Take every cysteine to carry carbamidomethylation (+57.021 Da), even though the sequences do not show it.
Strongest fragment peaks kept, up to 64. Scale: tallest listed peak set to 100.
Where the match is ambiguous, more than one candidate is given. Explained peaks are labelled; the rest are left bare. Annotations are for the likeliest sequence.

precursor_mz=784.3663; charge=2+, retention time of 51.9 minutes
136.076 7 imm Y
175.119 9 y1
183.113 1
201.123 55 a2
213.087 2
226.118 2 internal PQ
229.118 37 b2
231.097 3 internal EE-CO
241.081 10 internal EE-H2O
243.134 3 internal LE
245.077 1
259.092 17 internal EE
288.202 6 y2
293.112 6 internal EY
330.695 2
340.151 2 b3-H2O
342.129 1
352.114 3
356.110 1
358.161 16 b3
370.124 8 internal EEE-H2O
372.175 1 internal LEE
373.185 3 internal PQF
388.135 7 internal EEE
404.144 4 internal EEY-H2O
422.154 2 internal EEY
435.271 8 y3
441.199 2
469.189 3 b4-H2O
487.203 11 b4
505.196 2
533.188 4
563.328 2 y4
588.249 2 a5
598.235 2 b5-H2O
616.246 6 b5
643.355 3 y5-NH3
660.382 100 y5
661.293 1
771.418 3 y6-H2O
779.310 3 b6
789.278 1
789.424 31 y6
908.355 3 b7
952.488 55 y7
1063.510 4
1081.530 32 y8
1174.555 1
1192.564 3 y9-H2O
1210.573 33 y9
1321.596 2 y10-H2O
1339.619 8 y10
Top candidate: DLEEEYEPQFLR, very high
Mods: none; Chemical formula: C70H102N16O25; Calculated monoisotopic mass: 1566.7202 Da; Intensity explained: 95%; Taxon: Homo sapiens

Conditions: The biological source of the sample is Homo sapiens. The peptide ions were fragmented by HCD.